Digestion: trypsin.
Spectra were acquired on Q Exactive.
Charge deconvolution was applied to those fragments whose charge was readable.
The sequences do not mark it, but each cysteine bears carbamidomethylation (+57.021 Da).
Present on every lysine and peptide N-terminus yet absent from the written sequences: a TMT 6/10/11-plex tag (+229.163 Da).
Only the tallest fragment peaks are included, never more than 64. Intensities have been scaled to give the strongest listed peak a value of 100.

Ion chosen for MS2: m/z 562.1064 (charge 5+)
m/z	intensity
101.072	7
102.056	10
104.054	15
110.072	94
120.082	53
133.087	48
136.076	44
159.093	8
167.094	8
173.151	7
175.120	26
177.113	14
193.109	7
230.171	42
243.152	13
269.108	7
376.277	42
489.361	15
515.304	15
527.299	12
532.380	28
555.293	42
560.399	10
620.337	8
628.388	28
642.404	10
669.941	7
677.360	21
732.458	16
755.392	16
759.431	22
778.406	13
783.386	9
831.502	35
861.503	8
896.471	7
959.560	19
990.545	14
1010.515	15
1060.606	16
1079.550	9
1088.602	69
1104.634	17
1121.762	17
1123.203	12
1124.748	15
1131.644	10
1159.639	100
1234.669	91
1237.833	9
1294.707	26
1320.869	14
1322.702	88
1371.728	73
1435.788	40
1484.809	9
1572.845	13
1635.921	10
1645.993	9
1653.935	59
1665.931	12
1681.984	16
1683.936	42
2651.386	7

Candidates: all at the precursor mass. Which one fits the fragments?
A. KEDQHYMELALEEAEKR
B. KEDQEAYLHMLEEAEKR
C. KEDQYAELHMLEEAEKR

Answer: B

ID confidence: 0.99
Ion assignments:
101.07: immonium Q
102.06: immonium E
104.05: immonium M
110.07: immonium H
136.08: immonium Y
175.12: y1
230.17: cleaved tag
269.11: int. HM
532.38: y2
677.36: y9-H2O++
732.46: y4
778.41: b9-NH3++
831.50: b3
861.50: y5
959.56: b4
990.55: y6
1060.61: a5
1088.60: b5
1131.64: a6
1159.64: b6
1234.67: y8
1294.71: a7
1322.70: b7
1371.73: y9
1435.79: b8
1484.81: y10
1572.85: b9